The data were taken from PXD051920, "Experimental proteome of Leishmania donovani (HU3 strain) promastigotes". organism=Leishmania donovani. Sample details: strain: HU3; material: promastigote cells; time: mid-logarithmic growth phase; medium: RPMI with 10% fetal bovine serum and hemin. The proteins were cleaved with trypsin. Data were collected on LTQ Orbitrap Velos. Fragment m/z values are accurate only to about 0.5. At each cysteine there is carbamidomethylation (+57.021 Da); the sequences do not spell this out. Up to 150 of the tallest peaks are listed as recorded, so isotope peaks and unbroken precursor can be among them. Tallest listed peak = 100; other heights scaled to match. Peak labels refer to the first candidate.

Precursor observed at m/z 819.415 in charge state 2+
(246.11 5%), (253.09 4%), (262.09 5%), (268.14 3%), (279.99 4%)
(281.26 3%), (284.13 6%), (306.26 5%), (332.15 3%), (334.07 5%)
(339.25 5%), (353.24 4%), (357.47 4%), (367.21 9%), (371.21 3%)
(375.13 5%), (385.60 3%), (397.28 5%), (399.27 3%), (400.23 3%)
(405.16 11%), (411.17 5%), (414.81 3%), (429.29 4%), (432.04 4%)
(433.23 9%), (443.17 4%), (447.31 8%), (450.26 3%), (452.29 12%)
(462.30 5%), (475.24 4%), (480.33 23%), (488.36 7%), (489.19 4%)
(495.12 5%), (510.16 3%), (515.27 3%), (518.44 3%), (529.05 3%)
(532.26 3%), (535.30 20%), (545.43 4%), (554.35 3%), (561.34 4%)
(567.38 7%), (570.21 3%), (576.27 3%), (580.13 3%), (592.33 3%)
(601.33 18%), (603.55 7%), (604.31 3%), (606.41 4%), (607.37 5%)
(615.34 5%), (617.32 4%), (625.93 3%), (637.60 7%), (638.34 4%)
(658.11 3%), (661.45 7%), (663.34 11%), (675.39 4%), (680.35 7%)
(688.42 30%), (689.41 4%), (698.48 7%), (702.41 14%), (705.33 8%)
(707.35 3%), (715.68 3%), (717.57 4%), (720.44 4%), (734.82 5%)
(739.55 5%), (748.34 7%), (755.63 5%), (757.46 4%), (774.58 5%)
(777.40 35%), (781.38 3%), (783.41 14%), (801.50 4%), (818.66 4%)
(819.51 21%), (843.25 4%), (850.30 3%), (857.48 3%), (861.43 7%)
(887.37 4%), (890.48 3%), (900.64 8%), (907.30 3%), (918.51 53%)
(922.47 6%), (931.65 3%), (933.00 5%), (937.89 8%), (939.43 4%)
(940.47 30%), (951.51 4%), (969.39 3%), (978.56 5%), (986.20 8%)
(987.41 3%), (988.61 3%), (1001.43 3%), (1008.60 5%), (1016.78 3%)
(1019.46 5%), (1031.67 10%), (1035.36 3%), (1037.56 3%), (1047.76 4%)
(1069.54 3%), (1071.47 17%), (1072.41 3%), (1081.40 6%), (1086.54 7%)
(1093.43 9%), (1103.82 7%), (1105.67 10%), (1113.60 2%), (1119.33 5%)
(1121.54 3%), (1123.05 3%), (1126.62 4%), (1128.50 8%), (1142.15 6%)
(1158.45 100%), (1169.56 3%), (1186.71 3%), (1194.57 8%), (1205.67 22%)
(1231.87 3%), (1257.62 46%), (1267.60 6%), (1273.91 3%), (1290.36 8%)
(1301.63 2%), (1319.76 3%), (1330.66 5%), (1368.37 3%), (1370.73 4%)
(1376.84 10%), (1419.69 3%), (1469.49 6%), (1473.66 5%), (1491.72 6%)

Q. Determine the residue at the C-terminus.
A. Arginine (R).

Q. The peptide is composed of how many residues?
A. Number of residues: 14.

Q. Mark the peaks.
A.
ion	m/z
y2+	262.09
b3+	268.14
a4+	353.24
a5+	452.29
b5-H2O+	462.30
b5+	480.33
y4+	535.30
b6+	567.38
y5+	663.34
b7+	698.48
y6+	777.40
b8+	861.43
y7-H2O+	922.47
y7+	940.47
y8+	1071.47
y8+ iso1	1072.41
b10-NH3+	1086.54
y9+	1158.45
y10+	1257.62
y11+	1370.73
b12+	1376.84

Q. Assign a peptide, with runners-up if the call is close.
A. IGPIVSMYNQCLSR
How sure: high, 99%

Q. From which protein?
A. CAS/CSE protein, C-terminus family protein (CGC21_36405, A0A3S7X3V7), residues 239 to 252 (shared; other genes: 2).

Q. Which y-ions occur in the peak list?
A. y2, y4, y5, y6, y7, y8, y9, y10 and y11.